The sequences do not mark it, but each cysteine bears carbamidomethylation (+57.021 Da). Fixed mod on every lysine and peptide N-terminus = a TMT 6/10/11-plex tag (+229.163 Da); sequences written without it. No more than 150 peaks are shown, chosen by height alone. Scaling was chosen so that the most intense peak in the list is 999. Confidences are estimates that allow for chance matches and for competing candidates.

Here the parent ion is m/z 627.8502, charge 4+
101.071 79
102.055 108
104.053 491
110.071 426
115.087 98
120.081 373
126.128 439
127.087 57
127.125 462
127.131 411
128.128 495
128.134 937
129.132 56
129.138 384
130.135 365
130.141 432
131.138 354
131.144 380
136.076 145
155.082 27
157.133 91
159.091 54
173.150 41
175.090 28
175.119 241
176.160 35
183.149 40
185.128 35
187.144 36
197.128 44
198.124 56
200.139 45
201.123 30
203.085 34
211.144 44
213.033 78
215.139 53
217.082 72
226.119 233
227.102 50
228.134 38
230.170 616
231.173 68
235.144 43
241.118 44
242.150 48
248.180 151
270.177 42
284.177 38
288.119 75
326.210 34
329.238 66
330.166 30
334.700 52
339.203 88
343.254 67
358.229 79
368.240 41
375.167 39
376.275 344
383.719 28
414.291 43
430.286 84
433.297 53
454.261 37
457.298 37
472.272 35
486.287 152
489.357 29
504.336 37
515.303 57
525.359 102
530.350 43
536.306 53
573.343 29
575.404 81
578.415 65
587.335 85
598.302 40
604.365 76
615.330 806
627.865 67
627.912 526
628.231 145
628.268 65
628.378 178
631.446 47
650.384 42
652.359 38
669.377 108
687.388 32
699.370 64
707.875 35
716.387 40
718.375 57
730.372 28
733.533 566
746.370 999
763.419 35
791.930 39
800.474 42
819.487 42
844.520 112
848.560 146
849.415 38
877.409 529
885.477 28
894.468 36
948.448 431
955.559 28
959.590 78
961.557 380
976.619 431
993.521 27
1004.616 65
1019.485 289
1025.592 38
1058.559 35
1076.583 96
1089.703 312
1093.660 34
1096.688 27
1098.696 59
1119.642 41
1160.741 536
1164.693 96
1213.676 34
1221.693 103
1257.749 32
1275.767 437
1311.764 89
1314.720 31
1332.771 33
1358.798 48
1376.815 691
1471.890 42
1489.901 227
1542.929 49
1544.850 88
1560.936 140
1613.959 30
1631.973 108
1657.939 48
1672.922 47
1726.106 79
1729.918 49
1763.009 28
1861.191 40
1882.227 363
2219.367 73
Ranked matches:
* QQEMMAALTDAIQDKK 0.99
Modified residues: only the fixed ones | Elemental formula: C99[13C]12H189N24[15N]3O33S2 | Calculated mass: 2507.3696 Da | Cleavages seen: 15 of 15 | Species: Homo sapiens
Explained peaks: 746.370: b4+, 128.134: tag reporter, 615.330: b3+, 1376.815: y8+, 230.170: cleaved tag, 733.533: y2+, 1160.741: y6+, 877.409: b5+, 128.128: tag reporter, 104.053: immonium M, 127.125: tag reporter, 126.128: tag reporter, 1275.767: y7+, 130.141: tag reporter, 976.619: y4+, 948.448: b6+, 127.131: tag reporter, 129.138: tag reporter, 131.144: tag reporter, 130.135: tag reporter, 131.138: tag reporter, 376.275: y1+, 1089.703: y5+, 1019.485: b7+, 1489.901: y9+, 486.287: b2+, 848.560: y3+, 1560.936: y10+, 102.055: immonium E, 1631.973: y11+, 157.133: internal-AL-CO, 587.335: a3+, 101.071: immonium Q, 358.229: b1+, 959.590: y4-NH3+, 288.119: internal-TDA, 217.082: internal-TD, 231.173: cleaved tag M+1, 718.375: a4+, 129.132: tag reporter, 215.139: internal-LT, 1542.929: y10-H2O+, 1358.798: y8-H2O+, 242.150: internal-IQ, 197.128: internal-LT-H2O, 1471.890: y9-H2O+, 598.302: b3-NH3+, 849.415: a5+, 187.144: internal-LT-CO, 185.128: internal-AL, 326.210: y4+++, 203.085: internal-MA, 1257.749: y7-H2O+, 330.166: internal-LTD, 1613.959: y11-H2O+, 1763.009: y12+, 175.090: internal-MA-CO

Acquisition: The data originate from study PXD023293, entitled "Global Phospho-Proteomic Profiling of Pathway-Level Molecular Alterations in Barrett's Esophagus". The origin of the sample is Homo sapiens. Sample conditions: material: esophageal biopsy; multiplexed: Barrett's esophagus, paired adjacent normal and non-Barrett's control biopsies. Protease for the digest: trypsin. The instrument was Q Exactive HF-X. Fragments with a clear isotope pattern were recalculated as singly charged ions.